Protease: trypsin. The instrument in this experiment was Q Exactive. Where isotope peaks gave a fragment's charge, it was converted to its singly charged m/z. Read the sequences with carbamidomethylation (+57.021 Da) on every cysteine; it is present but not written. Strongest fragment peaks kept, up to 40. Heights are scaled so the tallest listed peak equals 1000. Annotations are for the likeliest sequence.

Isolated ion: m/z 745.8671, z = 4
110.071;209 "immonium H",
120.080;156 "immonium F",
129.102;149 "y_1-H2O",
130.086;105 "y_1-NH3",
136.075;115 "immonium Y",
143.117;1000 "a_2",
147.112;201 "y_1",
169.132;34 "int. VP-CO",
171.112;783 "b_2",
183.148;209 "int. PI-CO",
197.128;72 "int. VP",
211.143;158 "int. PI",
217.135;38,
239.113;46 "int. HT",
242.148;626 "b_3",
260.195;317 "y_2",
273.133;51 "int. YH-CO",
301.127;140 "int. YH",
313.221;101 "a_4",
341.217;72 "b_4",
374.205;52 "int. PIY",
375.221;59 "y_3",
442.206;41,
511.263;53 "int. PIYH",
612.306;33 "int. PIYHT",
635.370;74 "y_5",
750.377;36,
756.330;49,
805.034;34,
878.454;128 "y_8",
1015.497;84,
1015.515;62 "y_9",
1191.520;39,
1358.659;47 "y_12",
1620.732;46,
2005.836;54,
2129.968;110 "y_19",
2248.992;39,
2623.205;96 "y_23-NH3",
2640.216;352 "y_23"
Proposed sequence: AVAVPIYHTSSYAFDNTQHGADLFDLK
ID confidence: 0.90
Modifications: none
Chemical formula: C136H198N34O42
Calculated monoisotopic mass: 2979.4403 Da
Error: -0.3 ppm
Intensity explained: 92%
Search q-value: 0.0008
Precursor neutral mass: 2979.439 Da